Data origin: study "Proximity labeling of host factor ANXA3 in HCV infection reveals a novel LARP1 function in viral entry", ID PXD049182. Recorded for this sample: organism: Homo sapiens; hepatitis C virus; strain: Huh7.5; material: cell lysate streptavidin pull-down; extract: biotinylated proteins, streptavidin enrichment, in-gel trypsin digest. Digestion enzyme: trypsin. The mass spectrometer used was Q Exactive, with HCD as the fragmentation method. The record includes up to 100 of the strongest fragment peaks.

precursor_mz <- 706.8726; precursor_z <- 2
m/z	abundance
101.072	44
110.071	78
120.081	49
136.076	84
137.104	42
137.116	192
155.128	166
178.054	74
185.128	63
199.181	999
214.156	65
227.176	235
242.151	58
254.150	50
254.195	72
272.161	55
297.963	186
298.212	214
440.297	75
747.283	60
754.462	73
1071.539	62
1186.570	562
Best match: IIDDSDSNLSVVK[Label:13C(6)15N(2)]
Posterior probability: 75%
Alternatives: ILDDSDSNLSVVK[Label:13C(6)15N(2)] - 25%
Mass alone cannot separate the I and L versions.
Precursor neutral mass: 1411.731 Da
Explained peaks for the leading candidate:
- 199.181: a2
- 1186.570: y11
- 227.176: b2
- 137.116: y1-H2O
- 155.128: y1
- 440.297: y4
- 754.462: y7
- 254.195: y2
- 1071.539: y10